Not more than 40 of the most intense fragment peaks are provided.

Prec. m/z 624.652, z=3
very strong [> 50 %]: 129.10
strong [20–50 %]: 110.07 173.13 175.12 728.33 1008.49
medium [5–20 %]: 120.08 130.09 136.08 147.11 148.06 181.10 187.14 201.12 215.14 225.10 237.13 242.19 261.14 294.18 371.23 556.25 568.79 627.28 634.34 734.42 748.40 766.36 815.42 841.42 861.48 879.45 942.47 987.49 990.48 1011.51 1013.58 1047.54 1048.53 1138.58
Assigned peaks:
y1-18: 129.10
y1-17: 130.09
y1: 147.11
y6: 634.34
Rank 1: TGSPLTIGPGNDQSATEVK - 0.60

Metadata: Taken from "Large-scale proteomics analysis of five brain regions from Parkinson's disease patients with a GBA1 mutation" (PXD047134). The sample is from Homo sapiens. Non-targeted proteomics of post-mortem brain tissue from Parkinson's disease patients with a GBA1 mutation, idiopathic Parkinson's disease patients and matched controls. The study asks how protein levels and pathways differ between these groups across five brain regions. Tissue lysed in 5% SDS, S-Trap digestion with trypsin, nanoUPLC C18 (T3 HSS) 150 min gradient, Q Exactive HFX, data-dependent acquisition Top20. Experimental condition: material: brain tissue; clinical group: idiopathic Parkinson's disease. Digested with trypsin. Which fragmentation method? HCD.